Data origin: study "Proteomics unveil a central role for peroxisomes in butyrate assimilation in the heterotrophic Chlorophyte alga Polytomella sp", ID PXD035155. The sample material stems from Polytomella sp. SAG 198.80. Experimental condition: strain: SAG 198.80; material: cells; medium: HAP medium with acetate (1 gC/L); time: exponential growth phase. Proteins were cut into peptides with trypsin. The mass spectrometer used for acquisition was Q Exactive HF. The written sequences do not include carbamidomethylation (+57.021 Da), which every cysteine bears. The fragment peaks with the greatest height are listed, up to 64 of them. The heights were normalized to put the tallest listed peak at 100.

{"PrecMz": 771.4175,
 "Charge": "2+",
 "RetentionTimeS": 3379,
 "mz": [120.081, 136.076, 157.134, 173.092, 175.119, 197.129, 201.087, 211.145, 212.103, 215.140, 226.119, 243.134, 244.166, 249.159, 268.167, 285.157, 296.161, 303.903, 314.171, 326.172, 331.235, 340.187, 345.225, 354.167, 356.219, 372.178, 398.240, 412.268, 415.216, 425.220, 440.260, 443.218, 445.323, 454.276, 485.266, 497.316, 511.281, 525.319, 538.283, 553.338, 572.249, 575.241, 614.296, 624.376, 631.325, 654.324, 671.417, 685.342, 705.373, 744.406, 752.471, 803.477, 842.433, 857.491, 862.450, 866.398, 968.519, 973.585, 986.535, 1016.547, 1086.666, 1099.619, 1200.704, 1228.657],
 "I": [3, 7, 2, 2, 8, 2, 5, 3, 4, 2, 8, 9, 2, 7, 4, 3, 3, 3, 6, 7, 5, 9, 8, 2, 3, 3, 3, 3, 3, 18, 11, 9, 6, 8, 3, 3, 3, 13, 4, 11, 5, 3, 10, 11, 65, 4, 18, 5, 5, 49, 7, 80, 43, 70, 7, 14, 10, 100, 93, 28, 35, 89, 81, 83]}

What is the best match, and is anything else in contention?
EAIELEILPLMDR
Estimated confidence: secure, 99%
Alternatives: nothing close

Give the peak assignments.
y(8) at 986.535 | y(9) at 1099.619 | y(10) at 1228.657 | y(7) at 857.491 | y(5) at 631.325 | y(6) at 744.406 | y(8)-18 at 968.519 | y(5)-17 at 614.296 | b(4) at 443.218 | internal-IE at 243.134 | y(1) at 175.119 | b(3) at 314.171 | b(2) at 201.087 | b(6) at 685.342 | b(5)-18 at 538.283 | b(3)-18 at 296.161 | internal-IEL at 356.219 | internal-ELE at 372.178 | a(4) at 415.216 | internal-LP at 211.145 | internal-IE-28 at 215.140 | internal-ELE-18 at 354.167 | a(2) at 173.092

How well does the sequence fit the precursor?
Theory gives m/z 771.4158; the error is then +2.2 ppm.

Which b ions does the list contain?
b2, b3, b4 and b6.

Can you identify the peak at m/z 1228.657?
m/z 1228.657 is due to y(10), that is, the last 10 residues (ELEILPLMDR), charge 1+.